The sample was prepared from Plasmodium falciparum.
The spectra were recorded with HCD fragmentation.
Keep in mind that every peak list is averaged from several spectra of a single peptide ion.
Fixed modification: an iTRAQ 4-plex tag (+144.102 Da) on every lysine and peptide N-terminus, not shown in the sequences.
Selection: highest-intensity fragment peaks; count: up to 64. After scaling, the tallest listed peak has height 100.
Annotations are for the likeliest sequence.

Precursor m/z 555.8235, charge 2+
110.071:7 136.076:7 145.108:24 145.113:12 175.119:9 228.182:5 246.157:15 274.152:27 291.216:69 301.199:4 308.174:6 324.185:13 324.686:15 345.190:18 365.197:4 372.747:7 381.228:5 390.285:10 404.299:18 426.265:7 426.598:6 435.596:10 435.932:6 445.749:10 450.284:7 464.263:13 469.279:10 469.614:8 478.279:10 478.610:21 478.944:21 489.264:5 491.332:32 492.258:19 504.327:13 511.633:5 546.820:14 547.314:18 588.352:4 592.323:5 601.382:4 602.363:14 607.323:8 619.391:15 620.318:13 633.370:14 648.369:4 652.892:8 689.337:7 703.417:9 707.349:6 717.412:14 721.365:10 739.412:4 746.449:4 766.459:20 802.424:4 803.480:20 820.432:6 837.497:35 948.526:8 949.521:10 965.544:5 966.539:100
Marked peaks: 291.216 (y1), 837.497 (y6), 491.332 (y3), 274.152 (b1), 145.108 (intact tag), 766.459 (y5), 492.258 (b3), 547.314 (p-17(2+)), 404.299 (y2), 345.190 (b2), 246.157 (a1), 619.391 (y4), 602.363 (y4-17), 546.820 (p-18(2+)), 464.263 (a3), 620.318 (b4), 689.337 (b5-18), 820.432 (b6), 707.349 (b5), 592.323 (a4), 601.382 (y4-18), 802.424 (b6-18)
Best hit: EAFQSLK
Probability: 99%
Intensity explained: 46% | Cleavages seen: 6 of 6 | Order not shown by the fragments: none